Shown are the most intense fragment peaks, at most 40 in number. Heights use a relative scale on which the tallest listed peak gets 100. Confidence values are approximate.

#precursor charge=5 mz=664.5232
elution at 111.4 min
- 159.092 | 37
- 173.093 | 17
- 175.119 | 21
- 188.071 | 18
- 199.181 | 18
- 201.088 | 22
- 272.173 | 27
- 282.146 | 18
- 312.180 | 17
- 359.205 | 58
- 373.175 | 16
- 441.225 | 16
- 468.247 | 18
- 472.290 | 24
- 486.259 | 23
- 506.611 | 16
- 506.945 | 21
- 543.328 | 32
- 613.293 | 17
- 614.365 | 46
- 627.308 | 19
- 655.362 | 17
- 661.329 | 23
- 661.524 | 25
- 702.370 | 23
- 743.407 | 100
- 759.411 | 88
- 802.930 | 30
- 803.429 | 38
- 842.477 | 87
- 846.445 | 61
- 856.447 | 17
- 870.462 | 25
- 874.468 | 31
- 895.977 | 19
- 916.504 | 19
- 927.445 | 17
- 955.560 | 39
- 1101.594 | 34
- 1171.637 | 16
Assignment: (+57.02)-IQVHPTHPWLVTADDSDHVSVWNWEHR
ID confidence: outside chance, 15%
Lower-ranked matches: IQVH(+57.02)PTHPWLVTADDSDHVSVWNWEHR (outside chance, 10%); IQVHPTH(+57.02)PWLVTADDSDHVSVWNWEHR (outside chance, 10%)
The peaks do not settle the modification site.
Observed mass: 3317.580 Da
Explained peaks (best match): imm(W) = 159.092 | y1 = 175.119 | b2-NH3 = 282.146 | y2 = 312.180 | y3 = 441.225 | y4 = 627.308 | b7 = 870.462 | y6 = 927.445

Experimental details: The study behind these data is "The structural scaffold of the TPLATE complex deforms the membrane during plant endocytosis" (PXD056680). The sample originates from Arabidopsis thaliana. The digestion used trypsin.